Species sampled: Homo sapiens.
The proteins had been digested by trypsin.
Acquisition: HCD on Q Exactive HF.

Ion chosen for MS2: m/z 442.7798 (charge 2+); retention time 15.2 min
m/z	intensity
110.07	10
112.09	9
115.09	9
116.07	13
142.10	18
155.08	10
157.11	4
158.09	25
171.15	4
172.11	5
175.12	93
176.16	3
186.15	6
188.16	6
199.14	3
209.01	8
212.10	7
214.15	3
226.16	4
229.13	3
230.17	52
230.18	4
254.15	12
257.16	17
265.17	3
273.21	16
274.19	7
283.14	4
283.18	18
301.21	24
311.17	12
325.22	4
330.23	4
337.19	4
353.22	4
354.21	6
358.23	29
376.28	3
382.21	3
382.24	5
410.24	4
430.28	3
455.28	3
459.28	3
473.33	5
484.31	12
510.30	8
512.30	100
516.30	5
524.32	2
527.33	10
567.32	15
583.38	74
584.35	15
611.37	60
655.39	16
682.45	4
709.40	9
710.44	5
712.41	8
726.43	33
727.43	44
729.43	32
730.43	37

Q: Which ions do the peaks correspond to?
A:
- y1 +R, 175.12
- y2 +V, 274.19
- y4 +GV, 430.28
- y5 +P, 527.33
- y6 +G, 584.35
- b1 +(tmt)-A, 301.21
- b2 +G, 358.23
- b3 +P, 455.28
- b4 +G, 512.30
- b5 +V, 611.37
- b6 +V, 710.44
- y1-H2O, 157.11
- y1-NH3, 158.09
- y2-NH3, 257.16
- y5-NH3, 510.30
- y6-NH3, 567.32
- a1, 273.21
- a2, 330.23
- a4, 484.31
- a5, 583.38
- a6, 682.45
- int GP, 155.08
- int VV-CO, 171.15
- int VV, 199.14
- int GPG, 212.10
- int PGV, 254.15
- int GPGV, 311.17
- int PGVV, 353.22
- Imm-R-NH3, 112.09
- whole tag, 230.17

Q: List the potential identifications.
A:
#1 (tmt)-AGPGVVR (very strong)

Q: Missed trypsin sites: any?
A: No.

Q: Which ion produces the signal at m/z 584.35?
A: The peak at m/z 584.35 is y6: the last 6 residues (GPGVVR), charge 1+.

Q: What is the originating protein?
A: Microtubule-associated protein RP/EB family member 1 (MAPRE1, Q15691), residues 175 to 181.